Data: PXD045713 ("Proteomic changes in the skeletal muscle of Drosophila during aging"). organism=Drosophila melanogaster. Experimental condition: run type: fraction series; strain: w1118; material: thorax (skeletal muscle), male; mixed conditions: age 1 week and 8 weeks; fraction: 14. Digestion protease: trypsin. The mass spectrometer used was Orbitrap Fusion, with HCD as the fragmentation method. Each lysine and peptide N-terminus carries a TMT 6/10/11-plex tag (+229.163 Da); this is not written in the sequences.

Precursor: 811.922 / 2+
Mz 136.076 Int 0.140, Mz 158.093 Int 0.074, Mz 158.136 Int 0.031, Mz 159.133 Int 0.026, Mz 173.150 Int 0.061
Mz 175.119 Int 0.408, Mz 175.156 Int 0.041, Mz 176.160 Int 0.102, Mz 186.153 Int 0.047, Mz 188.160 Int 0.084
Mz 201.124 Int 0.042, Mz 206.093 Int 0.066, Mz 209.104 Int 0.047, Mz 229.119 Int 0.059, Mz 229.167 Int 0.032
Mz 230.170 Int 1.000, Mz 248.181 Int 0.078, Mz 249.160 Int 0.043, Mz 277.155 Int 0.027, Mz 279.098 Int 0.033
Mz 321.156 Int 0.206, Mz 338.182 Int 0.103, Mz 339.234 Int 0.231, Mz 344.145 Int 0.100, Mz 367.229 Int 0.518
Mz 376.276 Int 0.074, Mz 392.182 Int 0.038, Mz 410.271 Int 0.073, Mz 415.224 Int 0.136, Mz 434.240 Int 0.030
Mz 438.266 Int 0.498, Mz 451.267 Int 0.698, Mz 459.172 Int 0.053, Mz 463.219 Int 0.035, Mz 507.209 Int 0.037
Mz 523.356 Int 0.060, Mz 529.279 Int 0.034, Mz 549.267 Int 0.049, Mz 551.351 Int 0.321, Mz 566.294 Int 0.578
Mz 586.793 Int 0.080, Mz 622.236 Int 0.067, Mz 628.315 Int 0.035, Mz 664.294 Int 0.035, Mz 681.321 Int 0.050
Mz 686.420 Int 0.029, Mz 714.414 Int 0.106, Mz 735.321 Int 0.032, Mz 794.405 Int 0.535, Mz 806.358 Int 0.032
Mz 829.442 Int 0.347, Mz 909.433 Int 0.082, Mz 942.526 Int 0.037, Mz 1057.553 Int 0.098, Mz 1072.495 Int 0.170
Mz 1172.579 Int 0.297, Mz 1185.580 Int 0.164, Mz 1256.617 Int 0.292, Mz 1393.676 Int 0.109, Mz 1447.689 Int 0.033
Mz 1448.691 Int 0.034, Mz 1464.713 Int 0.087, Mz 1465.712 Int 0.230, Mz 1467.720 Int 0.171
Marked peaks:
immonium Y	136.08
y1-17	158.09
y1	175.12
internal-DL-28	201.12
internal-DL	229.12
intact tag	230.17
internal-IY-28	249.16
internal-IY	277.16
internal-YD	279.10
y2-17	321.16
y2	338.18
a1	339.23
internal-DLD	344.15
b1	367.23
internal-IYD	392.18
a2	410.27
b5^2+	415.22
y3-17	434.24
b2	438.27
y3	451.27
internal-DLDD	459.17
internal-AIYD	463.22
internal-YDLD	507.21
a3	523.36
b7^2+	529.28
y4-17	549.27
b3	551.35
y4	566.29
b8^2+	586.79
y5-17	664.29
y5	681.32
a4	686.42
b4	714.41
y6	794.41
b5	829.44
y7	909.43
b6	942.53
b7	1057.55
y8	1072.50
b8	1172.58
y9	1185.58
y10	1256.62
Possible identities: {"HAIYDLDDIYR": 0.99}
Monoisotopic mass: 1621.8303 Da | Explained intensity: 84% | Cleavages seen: 10 of 10 | From protein: Probable cytochrome P450 28a5 (Cyp28a5, Q9V419) | Taxon: Drosophila melanogaster